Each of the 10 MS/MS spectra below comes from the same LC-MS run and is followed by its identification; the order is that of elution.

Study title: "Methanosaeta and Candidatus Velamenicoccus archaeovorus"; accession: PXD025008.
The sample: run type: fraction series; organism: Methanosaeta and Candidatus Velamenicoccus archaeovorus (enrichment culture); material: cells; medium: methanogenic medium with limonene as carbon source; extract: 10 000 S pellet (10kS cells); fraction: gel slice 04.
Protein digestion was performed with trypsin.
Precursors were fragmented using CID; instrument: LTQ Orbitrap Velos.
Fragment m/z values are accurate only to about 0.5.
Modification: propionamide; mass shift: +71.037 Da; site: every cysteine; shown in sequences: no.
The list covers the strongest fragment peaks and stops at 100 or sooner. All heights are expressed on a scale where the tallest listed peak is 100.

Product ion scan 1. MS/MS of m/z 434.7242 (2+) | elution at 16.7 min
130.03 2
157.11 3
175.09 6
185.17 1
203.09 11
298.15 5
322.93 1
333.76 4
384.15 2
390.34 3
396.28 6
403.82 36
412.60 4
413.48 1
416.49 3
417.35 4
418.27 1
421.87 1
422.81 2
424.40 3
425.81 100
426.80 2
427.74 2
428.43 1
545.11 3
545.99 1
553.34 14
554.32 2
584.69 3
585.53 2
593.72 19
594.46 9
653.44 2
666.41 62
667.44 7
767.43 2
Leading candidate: TTIENYK 0.98
Matched intensity: 66%
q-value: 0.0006
Peak identities: 425.81 (p-H2O^2), 666.41 (y_5), 553.34 (y_4), 203.09 (b_2), 667.44 (y_5 M+1), 175.09 (a_2), 298.15 (b_3-H2O), 417.35 (a_4), 333.76 (y_5^2), 424.40 (y_3), 554.32 (y_4 M+1)

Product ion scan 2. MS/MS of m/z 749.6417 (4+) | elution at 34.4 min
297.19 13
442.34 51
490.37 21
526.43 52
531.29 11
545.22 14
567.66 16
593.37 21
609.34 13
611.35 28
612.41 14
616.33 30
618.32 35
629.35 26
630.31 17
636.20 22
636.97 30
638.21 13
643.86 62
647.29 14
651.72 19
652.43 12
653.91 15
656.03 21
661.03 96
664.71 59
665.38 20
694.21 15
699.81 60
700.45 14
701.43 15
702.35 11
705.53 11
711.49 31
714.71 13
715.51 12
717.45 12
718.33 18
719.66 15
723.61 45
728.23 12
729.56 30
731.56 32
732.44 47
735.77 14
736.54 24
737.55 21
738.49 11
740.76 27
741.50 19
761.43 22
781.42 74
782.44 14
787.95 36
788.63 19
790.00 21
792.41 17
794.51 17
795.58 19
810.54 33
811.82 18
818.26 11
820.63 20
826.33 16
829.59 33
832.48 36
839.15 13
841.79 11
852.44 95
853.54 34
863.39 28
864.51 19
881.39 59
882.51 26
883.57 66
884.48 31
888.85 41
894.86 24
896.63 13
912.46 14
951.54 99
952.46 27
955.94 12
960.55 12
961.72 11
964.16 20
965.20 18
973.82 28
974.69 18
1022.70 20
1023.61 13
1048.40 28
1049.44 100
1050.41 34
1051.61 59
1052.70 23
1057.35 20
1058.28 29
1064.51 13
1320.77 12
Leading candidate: AATAPAQAQAPAPAQQTTPATPAPAVAAETPK 0.90
Matched intensity: 37%
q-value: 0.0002
Peak identities: 1049.44 (b_12), 661.03 (y_14^2), 883.57 (y_9), 1051.61 (y_11), 881.39 (b_10), 526.43 (y_11^2), 442.34 (y_9^2), 787.95 (b_17^2), 1050.41 (b_12 M+1), 829.59 (b_18-H2O^2), 810.54 (b_9), 884.48 (y_9 M+1), 711.49 (y_15^2), 616.33 (y_6), 1058.28 (y_22^2), 863.39 (b_10-H2O), 611.35 (b_7), 882.51 (b_10 M+1), 1052.70 (y_11 M+1), 593.37 (b_7-H2O), 665.38 (b_8-NH3), 1057.35 (b_23^2), 864.51 (b_10-H2O M+1), 792.41 (b_9-H2O), 826.33 (y_17^2), 545.22 (y_5), 612.41 (b_7 M+1), 297.19 (b_4-H2O), 960.55 (b_11-H2O), 1320.77 (y_14)

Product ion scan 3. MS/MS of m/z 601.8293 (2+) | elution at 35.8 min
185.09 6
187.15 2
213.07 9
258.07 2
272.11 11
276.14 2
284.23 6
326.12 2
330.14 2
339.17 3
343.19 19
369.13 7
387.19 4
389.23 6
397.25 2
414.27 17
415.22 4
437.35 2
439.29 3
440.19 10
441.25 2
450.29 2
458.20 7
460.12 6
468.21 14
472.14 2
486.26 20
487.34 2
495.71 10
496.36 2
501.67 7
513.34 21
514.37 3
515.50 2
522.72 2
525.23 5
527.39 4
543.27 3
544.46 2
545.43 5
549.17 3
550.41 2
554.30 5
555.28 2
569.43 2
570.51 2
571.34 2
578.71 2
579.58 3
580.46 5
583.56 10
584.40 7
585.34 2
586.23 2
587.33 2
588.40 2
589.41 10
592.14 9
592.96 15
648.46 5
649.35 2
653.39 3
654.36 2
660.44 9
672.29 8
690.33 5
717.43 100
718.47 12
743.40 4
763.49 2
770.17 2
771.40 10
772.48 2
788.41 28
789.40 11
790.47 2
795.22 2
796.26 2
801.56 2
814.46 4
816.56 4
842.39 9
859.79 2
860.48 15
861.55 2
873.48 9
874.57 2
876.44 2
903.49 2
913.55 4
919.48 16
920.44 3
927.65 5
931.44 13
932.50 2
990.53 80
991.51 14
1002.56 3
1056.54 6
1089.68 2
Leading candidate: IVAMAQEALEK 0.90
Matched intensity: 56%
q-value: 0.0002
Peak identities: 717.43 (y_6), 990.53 (y_9), 788.41 (y_7), 486.26 (b_5), 919.48 (y_8), 592.96 (p-H2O^2), 991.51 (y_9 M+1), 468.21 (b_5-H2O), 718.47 (y_6 M+1), 789.40 (y_7 M+1), 495.71 (y_9^2), 589.41 (y_5), 771.40 (y_7-NH3), 213.07 (b_2), 284.23 (b_3), 1056.54 (b_10), 185.09 (a_2), 389.23 (y_3), 927.65 (b_9), 545.43 (y_10^2), 814.46 (b_8), 415.22 (b_4), 743.40 (b_7), 387.19 (a_4), 920.44 (y_8 M+1), 571.34 (y_5-H2O), 397.25 (b_4-H2O), 487.34 (b_5 M+1), 1089.68 (y_10), 276.14 (y_2), 772.48 (y_7-NH3 M+1)

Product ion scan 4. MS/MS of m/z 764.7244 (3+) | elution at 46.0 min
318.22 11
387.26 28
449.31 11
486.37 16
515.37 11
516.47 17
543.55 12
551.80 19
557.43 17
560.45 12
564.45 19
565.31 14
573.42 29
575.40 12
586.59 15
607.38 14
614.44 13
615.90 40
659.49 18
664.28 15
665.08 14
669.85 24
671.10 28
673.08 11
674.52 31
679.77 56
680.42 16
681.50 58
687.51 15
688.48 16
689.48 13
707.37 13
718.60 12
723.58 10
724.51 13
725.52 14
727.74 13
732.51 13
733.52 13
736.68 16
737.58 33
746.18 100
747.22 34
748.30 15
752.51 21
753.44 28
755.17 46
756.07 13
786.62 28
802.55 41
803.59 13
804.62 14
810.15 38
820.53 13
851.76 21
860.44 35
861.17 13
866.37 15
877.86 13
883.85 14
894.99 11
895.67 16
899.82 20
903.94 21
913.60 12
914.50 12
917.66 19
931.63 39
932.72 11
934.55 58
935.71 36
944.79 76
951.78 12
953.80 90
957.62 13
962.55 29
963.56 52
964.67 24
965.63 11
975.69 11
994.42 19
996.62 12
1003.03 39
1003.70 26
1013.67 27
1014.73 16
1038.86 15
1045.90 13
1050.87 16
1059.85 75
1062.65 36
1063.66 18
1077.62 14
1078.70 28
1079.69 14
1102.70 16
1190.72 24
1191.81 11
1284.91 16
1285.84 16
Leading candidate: RFVASQMNPAQMEQTSVVIR 0.99
Matched intensity: 44%
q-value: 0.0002
Peak identities: 746.18 (b_13^2), 953.80 (b_17^2), 1059.85 (b_19^2), 681.50 (b_12^2), 934.55 (b_8), 679.77 (y_12^2), 802.55 (y_7), 615.90 (b_11^2), 931.63 (y_8), 1003.03 (b_18^2), 810.15 (b_14^2), 1062.65 (y_9), 935.71 (b_8 M+1), 860.44 (b_15^2), 674.52 (y_6), 573.42 (y_5), 387.26 (y_3), 1190.72 (y_10), 903.94 (b_16^2), 551.80 (b_10^2), 1063.66 (y_9 M+1), 516.47 (b_9^2), 1102.70 (b_10), 486.37 (y_4), 820.53 (b_7), 803.59 (y_7 M+1), 913.60 (y_8-H2O), 1191.81 (y_10 M+1), 932.72 (y_8 M+1)

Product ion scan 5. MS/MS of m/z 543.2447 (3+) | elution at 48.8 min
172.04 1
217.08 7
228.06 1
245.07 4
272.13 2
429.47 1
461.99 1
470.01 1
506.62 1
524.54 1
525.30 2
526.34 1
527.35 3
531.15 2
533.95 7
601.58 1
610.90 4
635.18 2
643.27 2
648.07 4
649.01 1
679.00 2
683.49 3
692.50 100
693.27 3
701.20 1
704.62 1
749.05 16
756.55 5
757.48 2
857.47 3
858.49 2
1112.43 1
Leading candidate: MIYEGDHFSFEPR 0.90
Matched intensity: 74%
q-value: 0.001
Peak identities: 692.50 (y_11^2), 749.05 (y_12^2), 217.08 (a_2), 610.90 (y_10^2), 245.07 (b_2), 683.49 (y_11-H2O^2), 272.13 (y_2), 679.00 (b_11^2), 635.18 (y_5)

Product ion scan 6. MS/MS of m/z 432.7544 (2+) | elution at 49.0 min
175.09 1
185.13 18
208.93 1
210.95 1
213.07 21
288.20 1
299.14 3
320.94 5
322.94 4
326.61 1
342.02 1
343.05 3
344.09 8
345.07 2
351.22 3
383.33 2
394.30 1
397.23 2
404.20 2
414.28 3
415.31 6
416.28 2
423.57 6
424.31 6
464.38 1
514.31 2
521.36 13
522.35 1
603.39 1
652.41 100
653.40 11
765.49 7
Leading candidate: VLMGLGFK 0.99
Matched intensity: 76%
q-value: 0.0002
Peak identities: 652.41 (y_6), 213.07 (b_2), 185.13 (a_2), 521.36 (y_5), 653.40 (y_6 M+1), 344.09 (b_3), 765.49 (y_7), 351.22 (y_3), 514.31 (b_5), 522.35 (y_5 M+1)

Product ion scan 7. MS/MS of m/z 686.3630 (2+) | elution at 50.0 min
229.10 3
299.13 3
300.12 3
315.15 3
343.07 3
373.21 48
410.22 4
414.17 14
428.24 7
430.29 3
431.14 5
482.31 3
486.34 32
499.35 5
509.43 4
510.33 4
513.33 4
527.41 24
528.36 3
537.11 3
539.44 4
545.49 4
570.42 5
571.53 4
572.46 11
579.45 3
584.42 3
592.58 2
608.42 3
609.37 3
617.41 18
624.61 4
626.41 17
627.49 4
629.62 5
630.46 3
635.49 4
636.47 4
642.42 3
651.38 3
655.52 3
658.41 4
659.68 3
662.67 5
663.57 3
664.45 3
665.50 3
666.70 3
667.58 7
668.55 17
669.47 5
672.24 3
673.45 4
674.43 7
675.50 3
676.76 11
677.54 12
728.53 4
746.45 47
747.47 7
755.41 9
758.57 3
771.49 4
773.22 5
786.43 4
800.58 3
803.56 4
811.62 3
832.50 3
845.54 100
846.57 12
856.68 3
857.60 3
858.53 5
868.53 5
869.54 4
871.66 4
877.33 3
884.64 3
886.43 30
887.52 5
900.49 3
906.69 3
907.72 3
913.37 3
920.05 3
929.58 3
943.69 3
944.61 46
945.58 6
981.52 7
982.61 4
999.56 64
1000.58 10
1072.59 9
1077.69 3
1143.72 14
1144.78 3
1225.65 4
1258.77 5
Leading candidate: IDAQVVEMLPEK 0.99
Matched intensity: 71%
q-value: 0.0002
Peak identities: 845.54 (y_7), 999.56 (b_9), 373.21 (y_3), 746.45 (y_6), 944.61 (y_8), 486.34 (y_4), 886.43 (b_8), 527.41 (b_5), 617.41 (y_5), 626.41 (b_6), 1143.72 (y_10), 414.17 (y_7-H2O^2), 846.57 (y_7 M+1), 677.54 (p-H2O^2), 572.46 (y_10^2), 1000.58 (b_9 M+1), 755.41 (b_7), 1072.59 (y_9), 747.47 (y_6 M+1), 981.52 (b_9-H2O), 428.24 (b_4), 945.58 (y_8 M+1), 868.53 (b_8-H2O), 858.53 (a_8), 499.35 (a_5), 1258.77 (y_11), 887.52 (b_8 M+1), 510.33 (b_5-NH3), 627.49 (b_6 M+1), 410.22 (b_4-H2O), 1225.65 (b_11), 300.12 (b_3), 609.37 (b_6-NH3), 229.10 (b_2), 608.42 (b_6-H2O), 1144.78 (y_10 M+1), 528.36 (b_5 M+1)

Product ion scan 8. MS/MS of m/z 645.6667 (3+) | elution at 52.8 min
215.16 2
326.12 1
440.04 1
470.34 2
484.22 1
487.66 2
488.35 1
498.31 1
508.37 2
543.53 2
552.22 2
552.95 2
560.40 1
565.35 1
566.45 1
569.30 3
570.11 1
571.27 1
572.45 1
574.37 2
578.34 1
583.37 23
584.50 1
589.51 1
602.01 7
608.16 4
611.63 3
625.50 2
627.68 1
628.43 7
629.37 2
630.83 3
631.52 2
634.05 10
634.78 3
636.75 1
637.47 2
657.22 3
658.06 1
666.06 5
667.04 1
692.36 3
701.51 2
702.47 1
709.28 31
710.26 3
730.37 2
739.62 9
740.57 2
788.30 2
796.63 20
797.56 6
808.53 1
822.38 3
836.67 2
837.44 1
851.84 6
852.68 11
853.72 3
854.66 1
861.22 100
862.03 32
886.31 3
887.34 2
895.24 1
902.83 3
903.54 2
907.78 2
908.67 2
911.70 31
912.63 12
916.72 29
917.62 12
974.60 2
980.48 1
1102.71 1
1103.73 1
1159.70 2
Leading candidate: LTENFQVESELHYVVK 0.99
Matched intensity: 42%
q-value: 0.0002
Peak identities: 861.22 (y_14^2), 911.70 (y_15^2), 796.63 (y_13^2), 739.62 (y_12^2), 602.01 (y_10^2), 628.43 (y_5-NH3), 666.06 (y_11^2), 608.16 (y_15^3), 730.37 (y_12-H2O^2), 215.16 (b_2), 552.22 (y_9^2), 629.37 (y_5-NH3 M+1)

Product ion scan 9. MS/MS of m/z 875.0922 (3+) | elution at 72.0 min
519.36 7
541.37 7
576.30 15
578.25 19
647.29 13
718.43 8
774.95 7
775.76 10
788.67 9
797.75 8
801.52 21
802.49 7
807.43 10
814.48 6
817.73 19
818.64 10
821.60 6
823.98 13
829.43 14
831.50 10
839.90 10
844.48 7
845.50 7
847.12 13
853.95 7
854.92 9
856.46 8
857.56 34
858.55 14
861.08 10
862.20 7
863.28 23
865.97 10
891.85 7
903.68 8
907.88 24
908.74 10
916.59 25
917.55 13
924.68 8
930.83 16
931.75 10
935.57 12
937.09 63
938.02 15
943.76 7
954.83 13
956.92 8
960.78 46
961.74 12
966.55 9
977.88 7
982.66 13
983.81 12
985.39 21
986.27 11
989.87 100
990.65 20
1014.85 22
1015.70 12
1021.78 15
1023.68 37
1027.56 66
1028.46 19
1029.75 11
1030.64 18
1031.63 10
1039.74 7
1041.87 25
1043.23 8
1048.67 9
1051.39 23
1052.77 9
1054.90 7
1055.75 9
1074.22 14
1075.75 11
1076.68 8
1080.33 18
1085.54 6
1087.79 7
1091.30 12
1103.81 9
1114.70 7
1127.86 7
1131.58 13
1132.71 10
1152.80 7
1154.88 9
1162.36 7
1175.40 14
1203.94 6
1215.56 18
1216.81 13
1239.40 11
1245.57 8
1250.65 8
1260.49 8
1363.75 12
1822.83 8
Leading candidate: STEM[Oxidation]IPIESVFIETNDPQGPFGAK 0.99
Matched intensity: 24%
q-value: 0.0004
Peak identities: 960.78 (b_17^2), 1023.68 (y_19^2), 916.59 (y_9), 801.52 (y_8), 578.25 (b_5), 1080.33 (y_20^2), 1030.64 (y_10), 576.30 (y_6), 1175.40 (b_21^2), 1131.58 (y_11), 1363.75 (b_12), 1239.40 (b_23^2), 1132.71 (y_11 M+1), 1031.63 (y_10 M+1), 788.67 (b_14-H2O^2 or b_7), 1250.65 (b_11), 797.75 (b_14^2), 1822.83 (b_16), 1114.70 (y_11-NH3), 802.49 (y_8 M+1), 519.36 (y_5), 853.95 (y_16^2), 1085.54 (b_10-H2O), 1203.94 (b_22^2)

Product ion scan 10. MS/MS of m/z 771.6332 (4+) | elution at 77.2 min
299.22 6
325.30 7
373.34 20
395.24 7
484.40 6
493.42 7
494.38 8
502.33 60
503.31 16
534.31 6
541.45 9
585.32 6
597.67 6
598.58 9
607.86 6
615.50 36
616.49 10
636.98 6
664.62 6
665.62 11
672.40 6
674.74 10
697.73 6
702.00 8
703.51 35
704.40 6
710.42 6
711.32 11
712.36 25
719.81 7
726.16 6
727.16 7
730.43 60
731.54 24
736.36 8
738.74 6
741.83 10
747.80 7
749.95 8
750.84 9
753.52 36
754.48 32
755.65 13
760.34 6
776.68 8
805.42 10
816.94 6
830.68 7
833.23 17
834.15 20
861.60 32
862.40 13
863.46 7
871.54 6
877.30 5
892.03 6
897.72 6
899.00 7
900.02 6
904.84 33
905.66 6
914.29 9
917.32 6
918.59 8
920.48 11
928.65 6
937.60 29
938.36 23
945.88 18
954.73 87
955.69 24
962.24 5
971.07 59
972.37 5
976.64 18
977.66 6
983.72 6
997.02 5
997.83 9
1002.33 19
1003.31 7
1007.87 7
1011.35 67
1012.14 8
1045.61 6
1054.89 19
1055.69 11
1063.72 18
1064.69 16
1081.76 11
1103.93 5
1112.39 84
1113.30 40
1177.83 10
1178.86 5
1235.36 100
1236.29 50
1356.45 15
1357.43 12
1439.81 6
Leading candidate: YYEEPATQVLDEIIKDISDMDIEVVR 0.99
Matched intensity: 52%
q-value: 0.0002
Peak identities: 1235.36 (b_21^2), 954.73 (b_16^2), 1112.39 (b_19^2), 1011.35 (b_17^2), 730.43 (y_6), 502.33 (y_4), 753.52 (b_6), 615.50 (y_5), 861.60 (y_7), 731.54 (y_6 M+1), 373.34 (y_3), 834.15 (y_22^3), 1002.33 (y_17^2 or b_17-H2O^2), 1054.89 (b_18^2), 976.64 (y_8), 945.88 (y_16^2 or b_16-H2O^2), 1063.72 (y_9), 833.23 (b_14^2), 503.31 (y_4 M+1), 1356.45 (b_23^2), 862.40 (y_7 M+1), 1081.76 (b_9), 616.49 (y_5 M+1), 1177.83 (b_20^2), 541.45 (b_9^2), 776.68 (b_13^2), 977.66 (y_8 M+1), 585.32 (b_4), 299.22 (a_2), 484.40 (y_4-H2O)